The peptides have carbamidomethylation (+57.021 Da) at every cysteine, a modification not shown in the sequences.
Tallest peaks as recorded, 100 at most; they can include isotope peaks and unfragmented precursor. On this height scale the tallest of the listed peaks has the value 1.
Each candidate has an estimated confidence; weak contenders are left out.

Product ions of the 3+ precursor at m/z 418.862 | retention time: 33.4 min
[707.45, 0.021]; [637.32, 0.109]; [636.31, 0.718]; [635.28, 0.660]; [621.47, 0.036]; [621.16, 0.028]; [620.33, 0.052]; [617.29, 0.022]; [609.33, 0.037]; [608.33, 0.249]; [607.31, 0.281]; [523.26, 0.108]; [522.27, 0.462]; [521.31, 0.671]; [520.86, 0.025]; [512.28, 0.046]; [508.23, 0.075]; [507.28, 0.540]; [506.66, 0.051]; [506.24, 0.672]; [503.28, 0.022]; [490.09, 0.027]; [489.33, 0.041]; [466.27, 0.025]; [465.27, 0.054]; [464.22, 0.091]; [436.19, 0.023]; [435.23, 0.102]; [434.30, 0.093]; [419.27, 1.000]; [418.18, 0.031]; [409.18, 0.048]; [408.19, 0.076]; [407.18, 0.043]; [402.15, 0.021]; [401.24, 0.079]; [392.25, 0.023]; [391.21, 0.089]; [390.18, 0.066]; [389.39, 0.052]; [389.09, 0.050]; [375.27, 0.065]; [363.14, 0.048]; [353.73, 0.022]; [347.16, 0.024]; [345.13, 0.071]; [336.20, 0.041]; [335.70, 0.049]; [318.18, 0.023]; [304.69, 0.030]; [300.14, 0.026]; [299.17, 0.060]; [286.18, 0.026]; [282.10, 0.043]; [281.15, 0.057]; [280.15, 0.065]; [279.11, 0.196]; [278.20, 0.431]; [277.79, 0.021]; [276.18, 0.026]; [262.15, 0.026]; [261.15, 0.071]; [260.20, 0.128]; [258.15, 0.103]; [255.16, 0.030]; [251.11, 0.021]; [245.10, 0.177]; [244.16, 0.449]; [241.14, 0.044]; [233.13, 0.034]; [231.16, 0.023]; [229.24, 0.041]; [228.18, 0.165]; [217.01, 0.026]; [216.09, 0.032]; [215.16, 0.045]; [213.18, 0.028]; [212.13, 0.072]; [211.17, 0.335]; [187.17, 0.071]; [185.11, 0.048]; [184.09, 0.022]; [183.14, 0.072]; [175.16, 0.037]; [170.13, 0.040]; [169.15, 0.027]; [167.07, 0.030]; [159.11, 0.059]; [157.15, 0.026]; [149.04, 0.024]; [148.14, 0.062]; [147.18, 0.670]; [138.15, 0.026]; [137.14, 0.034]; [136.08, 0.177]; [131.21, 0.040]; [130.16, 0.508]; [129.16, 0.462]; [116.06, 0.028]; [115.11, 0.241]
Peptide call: ARYDEVGGEMK 0.99
Mods: none
Cleavages seen: 9 of 10
Residues the ladder does not order: A1-R2
Annotation: 129.16: y1-H2O, 136.08: imm Y, 147.18: y1, 211.17: b2-NH3, 228.18: b2, 260.20: y2-H2O, 278.20: y2, 375.27: y7++, 390.18: y3-NH3, 391.21: b3, 392.25: b3 13C, 407.18: y3, 464.22: y4, 506.24: b4, 521.31: y5, 620.33: y6, 621.16: y6 13C, 635.28: b5

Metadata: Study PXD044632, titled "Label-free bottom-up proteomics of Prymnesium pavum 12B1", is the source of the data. Derived from Prymnesium parvum. Recorded for this sample: strain: 12B1; material: lyophilized cell pellet; extract: tryptic peptides (urea/SDS lysate). Digestion was done with trypsin. Recorded with HCD fragmentation (instrument: Orbitrap Fusion). MS2 resolution: low (0.5 m/z tolerance).